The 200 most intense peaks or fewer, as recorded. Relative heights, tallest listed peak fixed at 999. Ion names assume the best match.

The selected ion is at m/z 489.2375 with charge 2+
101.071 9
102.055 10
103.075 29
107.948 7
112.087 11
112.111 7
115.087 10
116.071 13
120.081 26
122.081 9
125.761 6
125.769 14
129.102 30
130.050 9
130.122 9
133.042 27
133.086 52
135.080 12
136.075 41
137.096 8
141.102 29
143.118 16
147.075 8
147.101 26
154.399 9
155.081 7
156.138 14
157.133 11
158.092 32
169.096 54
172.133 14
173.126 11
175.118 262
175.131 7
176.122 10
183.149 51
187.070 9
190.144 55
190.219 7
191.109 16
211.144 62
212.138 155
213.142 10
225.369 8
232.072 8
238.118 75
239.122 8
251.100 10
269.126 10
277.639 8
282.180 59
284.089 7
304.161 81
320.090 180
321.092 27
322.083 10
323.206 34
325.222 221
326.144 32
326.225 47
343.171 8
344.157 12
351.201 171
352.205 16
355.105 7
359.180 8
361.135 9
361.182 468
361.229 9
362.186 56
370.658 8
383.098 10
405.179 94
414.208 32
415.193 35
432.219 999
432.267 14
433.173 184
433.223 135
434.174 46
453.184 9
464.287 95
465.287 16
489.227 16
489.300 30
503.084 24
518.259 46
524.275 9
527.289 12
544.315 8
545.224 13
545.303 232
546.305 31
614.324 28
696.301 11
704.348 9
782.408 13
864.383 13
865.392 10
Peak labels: 102.055 E immonium, 112.087 R-NH3 immonium, 141.102 internal-PA-CO, 158.092 y1-NH3, 169.096 internal-PA, 175.118 y1, 176.122 y1 isotope, 183.149 a2, 187.070 internal-GE, 211.144 b2, 282.180 b3, 304.161 y2, 320.090 internal-PAC[Trioxidation], 321.092 internal-PAC[Trioxidation] isotope, 343.171 y3-H2O, 344.157 y3-NH3, 361.182 y3, 362.186 y3 isotope, 405.179 a4, 414.208 y4-H2O, 415.193 y4-NH3, 432.219 y4, 433.173 b4, 433.223 y4 isotope, 434.174 b4 isotope, 527.289 y5-H2O, 545.303 y5, 546.305 y5 isotope, 696.301 y6, 864.383 y8, 865.392 y8 isotope
Shortlist:
1. IPAC[Trioxidation]IAGER, probability 90%
Modifications: trioxidation on C4 | Formula: C39H68N12O15S | Calculated monoisotopic mass: 976.4648 Da | Precursor mass error: -4.4 ppm | Intensity explained: 65% | Bonds covered: 8 of 8 | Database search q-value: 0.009 | Stretches of unproven order: none

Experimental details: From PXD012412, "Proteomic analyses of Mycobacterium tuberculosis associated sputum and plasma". Organisms in this study: Mycobacterium tuberculosis and Homo sapiens. Recorded for this sample: extract: FASP tryptic digest. Digest: trypsin. Fragmentation: HCD; instrument: Q Exactive.